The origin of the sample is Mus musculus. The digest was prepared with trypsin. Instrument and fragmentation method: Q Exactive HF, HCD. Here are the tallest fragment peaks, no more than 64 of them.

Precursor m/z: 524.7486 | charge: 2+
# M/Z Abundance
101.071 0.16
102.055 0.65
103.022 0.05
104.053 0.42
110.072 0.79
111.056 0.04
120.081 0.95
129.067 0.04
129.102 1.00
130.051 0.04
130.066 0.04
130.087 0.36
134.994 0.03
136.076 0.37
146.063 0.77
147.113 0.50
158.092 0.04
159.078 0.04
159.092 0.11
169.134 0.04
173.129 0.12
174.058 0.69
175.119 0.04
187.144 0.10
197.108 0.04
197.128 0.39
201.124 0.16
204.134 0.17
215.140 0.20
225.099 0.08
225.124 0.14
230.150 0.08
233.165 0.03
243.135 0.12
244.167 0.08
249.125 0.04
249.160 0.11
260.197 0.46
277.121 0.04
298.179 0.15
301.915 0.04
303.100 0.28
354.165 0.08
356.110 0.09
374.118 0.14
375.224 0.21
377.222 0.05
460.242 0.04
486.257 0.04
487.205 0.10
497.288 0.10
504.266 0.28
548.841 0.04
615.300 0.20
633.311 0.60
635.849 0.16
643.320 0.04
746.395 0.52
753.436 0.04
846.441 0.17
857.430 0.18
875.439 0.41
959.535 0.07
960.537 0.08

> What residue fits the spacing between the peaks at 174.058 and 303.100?
They sit 129.042 apart, and that matches glutamate (E) (residue mass 129.043).

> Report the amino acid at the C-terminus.
The residue is lysine (K).

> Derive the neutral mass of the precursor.
Evaluating 2 × (m/z − 1.00728) gives 1047.483 Da.

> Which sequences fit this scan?
[+42.0106]-MELEEDLK
Estimated probability: 0.99

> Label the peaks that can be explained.
147.113 y1, 260.197 y2, 375.224 y3, 504.266 y4, 633.311 y5, 746.395 y6, 875.439 y7, 174.058 b1, 303.100 b2, 129.102 y1-H2O, 130.087 y1-NH3, 486.257 y4-H2O, 615.300 y5-H2O, 857.430 y7-H2O, 146.063 a1, 215.140 int(EL-CO), 225.124 int(EL-H2O), 243.135 int(EL), 356.110 int(EED-H2O), 374.118 int(EED), 487.205 int(LEED), 102.055 imm. E, 104.053 imm. M